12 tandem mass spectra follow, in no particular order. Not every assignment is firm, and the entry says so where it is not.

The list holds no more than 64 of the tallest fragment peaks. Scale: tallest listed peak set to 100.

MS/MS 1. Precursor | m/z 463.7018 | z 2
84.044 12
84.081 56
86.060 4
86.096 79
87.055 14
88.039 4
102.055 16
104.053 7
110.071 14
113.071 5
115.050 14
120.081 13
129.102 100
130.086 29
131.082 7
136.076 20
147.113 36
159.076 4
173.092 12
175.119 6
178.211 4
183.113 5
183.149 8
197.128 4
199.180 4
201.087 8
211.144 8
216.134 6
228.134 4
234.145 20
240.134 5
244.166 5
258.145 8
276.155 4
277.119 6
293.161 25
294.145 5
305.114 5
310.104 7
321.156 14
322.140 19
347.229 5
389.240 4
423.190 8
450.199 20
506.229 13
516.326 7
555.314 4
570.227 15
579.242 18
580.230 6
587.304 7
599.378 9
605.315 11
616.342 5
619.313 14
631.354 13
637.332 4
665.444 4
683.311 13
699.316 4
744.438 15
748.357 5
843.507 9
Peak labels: 84.044 -> Imm-E-H2O | 84.081 -> Imm-K-NH3 | 86.060 -> a1+ | 86.096 -> Imm-L/I | 102.055 -> Imm-E | 104.053 -> Imm-M | 129.102 -> y1-H2O+ | 130.086 -> y1-NH3+ | 147.113 -> y1+ | 258.145 -> y2-H2O+ | 276.155 -> y2+ | 423.190 -> y3+ | 506.229 -> y4-CH4SO+ | 570.227 -> y4+ | 619.313 -> y5-CH4SO+ | 683.311 -> y5+ | 748.357 -> y6-CH4SO+
First choice: (ac)-AEIM(ox)M(ox)EK selected as M+1 (0.90)
PTMs: acetylation on the N-terminus, oxidation on M4 and oxidation on M5; Intensity explained: 50%; Residues the ladder does not order: A1-E2

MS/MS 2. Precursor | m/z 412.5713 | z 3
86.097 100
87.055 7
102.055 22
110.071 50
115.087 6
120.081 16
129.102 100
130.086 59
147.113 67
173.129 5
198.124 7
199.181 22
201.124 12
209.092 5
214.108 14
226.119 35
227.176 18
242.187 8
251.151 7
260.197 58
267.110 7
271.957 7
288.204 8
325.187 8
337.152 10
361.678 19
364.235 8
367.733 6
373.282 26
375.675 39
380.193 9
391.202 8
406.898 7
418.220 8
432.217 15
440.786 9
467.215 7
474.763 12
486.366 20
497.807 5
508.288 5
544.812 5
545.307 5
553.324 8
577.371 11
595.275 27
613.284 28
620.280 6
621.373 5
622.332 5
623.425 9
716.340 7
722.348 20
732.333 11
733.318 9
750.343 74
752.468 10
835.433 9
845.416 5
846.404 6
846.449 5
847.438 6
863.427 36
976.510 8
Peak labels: none
First choice: no confident match

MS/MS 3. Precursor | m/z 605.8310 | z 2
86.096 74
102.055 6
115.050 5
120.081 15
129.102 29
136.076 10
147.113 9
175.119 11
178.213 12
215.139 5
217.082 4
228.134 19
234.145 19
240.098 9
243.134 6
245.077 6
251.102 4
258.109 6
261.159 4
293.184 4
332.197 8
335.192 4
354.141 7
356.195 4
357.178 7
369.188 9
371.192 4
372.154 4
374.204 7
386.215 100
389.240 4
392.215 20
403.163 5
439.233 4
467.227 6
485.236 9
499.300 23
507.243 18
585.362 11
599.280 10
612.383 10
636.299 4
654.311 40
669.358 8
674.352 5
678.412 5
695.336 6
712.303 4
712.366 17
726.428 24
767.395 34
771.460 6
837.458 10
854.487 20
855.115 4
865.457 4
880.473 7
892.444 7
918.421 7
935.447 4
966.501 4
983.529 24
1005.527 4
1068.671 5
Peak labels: 86.096 -> Imm-L/I | 102.055 -> Imm-E | 175.119 -> y1+ | 215.139 -> internal IE-CO | 228.134 -> internal NL | 240.098 -> internal EQ-H2O | 243.134 -> internal IE | 258.109 -> internal EQ | 354.141 -> internal EQN-H2O | 356.195 -> internal QNL | 369.188 -> y3-NH3+ | 371.192 -> internal IEQ | 372.154 -> internal EQN | 386.215 -> y3+ | 485.236 -> internal IEQN | 499.300 -> y4+ | 612.383 -> y5+ | 726.428 -> y6+ | 837.458 -> y7-NH3+ | 854.487 -> y7+ | 966.501 -> y8-NH3+ | 983.529 -> y8+
First choice: (ac)-AIEQNLIPNR selected as M+1 (0.90)
PTMs: acetylation on the N-terminus; Intensity explained: 50%; Residues the ladder does not order: A1-I2, P8-N9

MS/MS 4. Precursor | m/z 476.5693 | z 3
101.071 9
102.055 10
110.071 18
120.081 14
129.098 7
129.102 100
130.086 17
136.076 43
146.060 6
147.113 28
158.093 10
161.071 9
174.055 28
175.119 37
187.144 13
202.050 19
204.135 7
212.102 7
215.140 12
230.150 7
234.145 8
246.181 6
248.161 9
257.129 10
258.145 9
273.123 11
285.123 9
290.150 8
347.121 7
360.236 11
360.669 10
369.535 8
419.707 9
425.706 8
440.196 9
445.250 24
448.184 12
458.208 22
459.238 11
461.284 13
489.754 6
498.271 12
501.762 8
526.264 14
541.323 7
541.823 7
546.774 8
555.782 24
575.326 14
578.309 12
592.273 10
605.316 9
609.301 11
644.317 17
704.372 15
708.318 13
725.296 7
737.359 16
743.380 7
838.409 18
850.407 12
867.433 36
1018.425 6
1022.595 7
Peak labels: none
First choice: unassigned

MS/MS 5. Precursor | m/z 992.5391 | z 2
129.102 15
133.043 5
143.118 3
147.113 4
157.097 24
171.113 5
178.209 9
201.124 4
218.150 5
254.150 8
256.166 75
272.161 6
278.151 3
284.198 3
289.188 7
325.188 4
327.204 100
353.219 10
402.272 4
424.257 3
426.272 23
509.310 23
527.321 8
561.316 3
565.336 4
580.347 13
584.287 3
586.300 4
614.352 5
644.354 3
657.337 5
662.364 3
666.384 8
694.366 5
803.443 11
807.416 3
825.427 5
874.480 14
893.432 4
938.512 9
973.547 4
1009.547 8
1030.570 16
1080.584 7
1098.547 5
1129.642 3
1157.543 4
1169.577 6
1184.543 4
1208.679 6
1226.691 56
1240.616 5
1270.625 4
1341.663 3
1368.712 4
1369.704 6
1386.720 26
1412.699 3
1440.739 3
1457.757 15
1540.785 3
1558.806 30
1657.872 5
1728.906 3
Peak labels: 129.102 -> y1-H2O+ | 133.043 -> Imm-C(cam) | 147.113 -> y1+ | 201.124 -> y2-NH3+ | 218.150 -> y2+ | 254.150 -> internal PVG | 256.166 -> internal VGV | 272.161 -> y3-NH3+ | 289.188 -> y3+ | 327.204 -> internal VGVA | 353.219 -> internal PVGV | 402.272 -> y4+ | 424.257 -> internal PVGVA | 561.316 -> internal PVGVAH | 565.336 -> y5+ | 666.384 -> y6+ | 803.443 -> y7+ | 874.480 -> y8+ | 973.547 -> y9+ | 1030.570 -> y10+ | 1129.642 -> y11+ | 1208.679 -> y12-H2O+ | 1226.691 -> y12+ | 1368.712 -> y13-H2O+ | 1369.704 -> y13-NH3+ | 1386.720 -> y13+ | 1440.739 -> y14-NH3+ | 1457.757 -> y14+ | 1540.785 -> y15-H2O+ | 1558.806 -> y15+ | 1657.872 -> y16+ | 1728.906 -> y17+
First choice: (ac)-IVAVTAC(cam)PVGVAHTYIAAK selected as M+1 (0.99)
PTMs: acetylation on the N-terminus and carbamidomethylation on C7; Intensity explained: 68%; Residues the ladder does not order: I1-V2

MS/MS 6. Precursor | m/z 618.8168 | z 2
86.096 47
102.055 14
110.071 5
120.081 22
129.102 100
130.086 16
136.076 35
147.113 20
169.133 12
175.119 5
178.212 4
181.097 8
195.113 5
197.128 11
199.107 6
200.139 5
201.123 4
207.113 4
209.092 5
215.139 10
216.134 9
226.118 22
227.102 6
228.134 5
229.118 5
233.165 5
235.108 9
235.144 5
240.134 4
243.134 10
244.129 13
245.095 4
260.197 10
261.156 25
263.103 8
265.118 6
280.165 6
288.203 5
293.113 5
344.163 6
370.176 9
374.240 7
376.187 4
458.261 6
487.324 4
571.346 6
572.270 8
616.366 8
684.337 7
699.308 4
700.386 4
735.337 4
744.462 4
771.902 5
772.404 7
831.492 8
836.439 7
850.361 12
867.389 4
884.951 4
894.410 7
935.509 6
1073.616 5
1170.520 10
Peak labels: none
First choice: no peptide assigned

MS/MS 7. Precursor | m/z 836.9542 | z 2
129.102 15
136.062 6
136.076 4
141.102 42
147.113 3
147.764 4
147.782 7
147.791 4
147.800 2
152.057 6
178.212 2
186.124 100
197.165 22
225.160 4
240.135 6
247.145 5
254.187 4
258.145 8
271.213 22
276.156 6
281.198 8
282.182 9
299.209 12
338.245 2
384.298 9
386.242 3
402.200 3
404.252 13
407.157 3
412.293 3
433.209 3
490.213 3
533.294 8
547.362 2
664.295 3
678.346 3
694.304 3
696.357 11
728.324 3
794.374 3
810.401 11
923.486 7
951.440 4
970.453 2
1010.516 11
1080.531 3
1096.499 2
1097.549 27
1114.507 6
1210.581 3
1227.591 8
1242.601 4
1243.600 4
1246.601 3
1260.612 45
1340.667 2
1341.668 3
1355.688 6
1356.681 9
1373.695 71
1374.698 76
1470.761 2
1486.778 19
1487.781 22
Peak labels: none
First choice: not identified

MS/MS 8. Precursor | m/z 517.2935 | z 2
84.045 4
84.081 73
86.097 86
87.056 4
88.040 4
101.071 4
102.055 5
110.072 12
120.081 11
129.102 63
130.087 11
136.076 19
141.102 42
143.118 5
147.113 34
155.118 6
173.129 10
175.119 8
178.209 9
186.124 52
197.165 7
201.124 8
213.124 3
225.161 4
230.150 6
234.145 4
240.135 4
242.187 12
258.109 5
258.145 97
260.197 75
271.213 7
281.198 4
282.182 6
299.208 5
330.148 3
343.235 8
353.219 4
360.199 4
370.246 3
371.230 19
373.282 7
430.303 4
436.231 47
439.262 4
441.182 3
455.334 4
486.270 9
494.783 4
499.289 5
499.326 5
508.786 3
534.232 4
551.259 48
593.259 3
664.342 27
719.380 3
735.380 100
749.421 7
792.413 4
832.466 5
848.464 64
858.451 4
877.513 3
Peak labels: none
First choice: unidentified

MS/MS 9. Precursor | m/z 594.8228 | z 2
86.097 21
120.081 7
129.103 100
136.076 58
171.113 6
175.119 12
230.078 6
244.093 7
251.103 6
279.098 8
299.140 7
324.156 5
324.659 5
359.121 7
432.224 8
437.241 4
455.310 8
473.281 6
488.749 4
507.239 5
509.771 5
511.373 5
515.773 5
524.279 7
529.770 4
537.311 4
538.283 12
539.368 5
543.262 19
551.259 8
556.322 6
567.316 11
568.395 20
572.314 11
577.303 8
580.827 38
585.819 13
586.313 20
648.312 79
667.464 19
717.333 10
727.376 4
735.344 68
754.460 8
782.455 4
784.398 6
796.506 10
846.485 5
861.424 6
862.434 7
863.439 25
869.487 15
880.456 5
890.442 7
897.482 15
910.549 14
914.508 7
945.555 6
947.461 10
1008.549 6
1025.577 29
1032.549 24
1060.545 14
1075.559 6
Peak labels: 86.097 -> Imm-L/I | 120.081 -> Imm-F | 136.076 -> Imm-Y | 175.119 -> y1+ | 585.819 -> prec-H2O++ | 586.313 -> prec-NH3++ | 784.398 -> y6+ | 880.456 -> y7-NH3+ | 897.482 -> y7+ | 1060.545 -> y8+
First choice: KYLN(deam)FSFIR (0.99)
PTMs: deamidation on N4; Mass error: -2.4 ppm; Intensity explained: 19%; Residues the ladder does not order: N4-I8

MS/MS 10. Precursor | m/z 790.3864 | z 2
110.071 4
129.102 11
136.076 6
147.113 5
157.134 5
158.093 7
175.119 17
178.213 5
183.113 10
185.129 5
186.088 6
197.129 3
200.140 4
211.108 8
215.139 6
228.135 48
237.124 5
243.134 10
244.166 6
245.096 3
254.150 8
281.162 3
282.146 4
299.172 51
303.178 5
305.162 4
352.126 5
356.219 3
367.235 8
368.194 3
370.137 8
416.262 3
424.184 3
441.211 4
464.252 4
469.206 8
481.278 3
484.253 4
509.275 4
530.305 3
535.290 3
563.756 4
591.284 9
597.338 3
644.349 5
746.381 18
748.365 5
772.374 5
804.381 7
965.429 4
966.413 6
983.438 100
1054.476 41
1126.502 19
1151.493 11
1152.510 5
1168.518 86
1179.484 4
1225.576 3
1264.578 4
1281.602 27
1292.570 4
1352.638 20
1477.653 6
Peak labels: none
First choice: not identified

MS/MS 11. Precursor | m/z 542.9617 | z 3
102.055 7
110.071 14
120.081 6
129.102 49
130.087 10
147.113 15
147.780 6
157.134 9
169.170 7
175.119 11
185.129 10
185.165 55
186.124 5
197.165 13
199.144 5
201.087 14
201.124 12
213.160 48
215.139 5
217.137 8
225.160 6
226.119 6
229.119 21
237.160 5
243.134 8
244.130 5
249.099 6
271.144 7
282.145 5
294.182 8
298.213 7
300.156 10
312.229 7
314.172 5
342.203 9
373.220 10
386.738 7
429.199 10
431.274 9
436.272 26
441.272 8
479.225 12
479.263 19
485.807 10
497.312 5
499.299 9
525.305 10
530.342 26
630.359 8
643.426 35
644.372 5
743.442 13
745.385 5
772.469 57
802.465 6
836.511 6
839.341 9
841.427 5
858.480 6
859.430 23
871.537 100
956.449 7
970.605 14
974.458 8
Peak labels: 102.055 -> Imm-E | 129.102 -> y1-H2O+ | 130.087 -> y1-NH3+ | 147.113 -> y1+ | 312.229 -> internal IVV | 342.203 -> internal VEI | 386.738 -> y6++ | 431.274 -> y3+ | 436.272 -> y7++ | 441.272 -> internal IVVE | 485.807 -> y8++ | 530.342 -> y4+ | 643.426 -> y5+ | 772.469 -> y6+ | 871.537 -> y7+ | 970.605 -> y8+
First choice: M(ox)S(ph)KTIVVEIVQRK (0.60); or M(ox)SKT(ph)IVVEIVQRK (0.40)
These differ only in where the modification sits.

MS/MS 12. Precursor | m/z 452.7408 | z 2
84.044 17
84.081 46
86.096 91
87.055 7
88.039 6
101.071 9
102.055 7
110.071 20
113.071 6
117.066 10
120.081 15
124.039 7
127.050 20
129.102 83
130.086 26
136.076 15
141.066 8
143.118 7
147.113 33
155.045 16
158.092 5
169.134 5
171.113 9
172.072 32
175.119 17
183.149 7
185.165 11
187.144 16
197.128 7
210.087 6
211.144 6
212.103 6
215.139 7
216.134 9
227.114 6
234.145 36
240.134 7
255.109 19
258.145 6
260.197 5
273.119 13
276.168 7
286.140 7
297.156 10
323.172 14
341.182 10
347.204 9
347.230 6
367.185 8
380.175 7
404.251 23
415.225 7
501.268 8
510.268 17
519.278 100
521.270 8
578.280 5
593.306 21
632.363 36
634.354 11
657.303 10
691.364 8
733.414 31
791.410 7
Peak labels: none
First choice: none found

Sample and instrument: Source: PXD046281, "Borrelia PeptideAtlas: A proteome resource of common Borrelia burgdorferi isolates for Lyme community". Taxon: Borreliella burgdorferi.